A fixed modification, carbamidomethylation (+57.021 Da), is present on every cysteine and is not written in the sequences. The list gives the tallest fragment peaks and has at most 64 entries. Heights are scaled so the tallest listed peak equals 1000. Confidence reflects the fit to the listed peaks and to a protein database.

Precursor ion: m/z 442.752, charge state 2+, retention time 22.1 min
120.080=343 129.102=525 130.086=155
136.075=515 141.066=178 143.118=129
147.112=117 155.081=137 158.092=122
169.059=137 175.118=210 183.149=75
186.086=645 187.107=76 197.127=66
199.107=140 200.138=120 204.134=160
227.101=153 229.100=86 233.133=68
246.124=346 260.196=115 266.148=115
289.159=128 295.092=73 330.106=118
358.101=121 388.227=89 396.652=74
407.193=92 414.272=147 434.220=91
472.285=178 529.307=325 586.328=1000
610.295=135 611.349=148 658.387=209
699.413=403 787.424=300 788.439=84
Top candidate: ANLGGPSLR
Probability: 0.99
Other contenders: n/a
Modified residues: none | Chemical formula: C37H65N13O12 | Bond coverage: 5 of 8 | From protein: Autophagy-related protein 11 C-terminal domain-containing protein (epg-7, Q22342) | Organism: Caenorhabditis elegans | Residues the ladder does not order: A1-N2, P6-L8
Fragment ions: {"158.092": "a2", "169.059": "b2-NH3", "175.118": "y1", "186.086": "b2", "472.285": "y4", "529.307": "y5", "586.328": "y6", "699.413": "y7"}

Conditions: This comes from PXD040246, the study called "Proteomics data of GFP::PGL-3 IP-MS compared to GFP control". The sample was prepared from Caenorhabditis elegans. Experimental condition: material: embryos; treatment: heat stress (26 °C); extract: GFP-Trap immunoprecipitation. The protease used was trypsin. Instrument = Orbitrap Exploris 480; fragmentation = HCD.